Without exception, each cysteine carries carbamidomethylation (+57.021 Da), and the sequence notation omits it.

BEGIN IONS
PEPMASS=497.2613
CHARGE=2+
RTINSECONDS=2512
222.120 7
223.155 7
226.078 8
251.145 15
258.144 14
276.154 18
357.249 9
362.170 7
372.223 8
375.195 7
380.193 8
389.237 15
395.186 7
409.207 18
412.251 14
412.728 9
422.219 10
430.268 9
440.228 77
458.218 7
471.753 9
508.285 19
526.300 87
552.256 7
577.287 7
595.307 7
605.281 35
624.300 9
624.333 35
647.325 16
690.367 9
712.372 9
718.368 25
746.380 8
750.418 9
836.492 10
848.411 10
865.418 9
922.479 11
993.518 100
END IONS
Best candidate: AD[-18.0106]LWHIEK
ID confidence: 0.85
Formula: C47H68N12O12
Calculated mass: 992.5080 Da
Explained intensity: 36%
Cleavages seen: 5 of 7
Residues whose order the peaks leave open: D2-L3, E7-K8
Assigned peaks:
y2-H2O: 258.14
y2: 276.15
internal-HIE: 380.19
y3: 389.24
y4-H2O: 508.29
y4: 526.30
a5: 577.29
b5: 605.28
a6: 690.37
y5: 712.37
b6: 718.37
y7: 922.48

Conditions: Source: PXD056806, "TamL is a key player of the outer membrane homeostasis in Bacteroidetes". The sample is from Flavobacterium johnsoniae. Experimental condition: medium: CYE medium. Proteolysis was carried out with trypsin. Instrument | timsTOF Pro.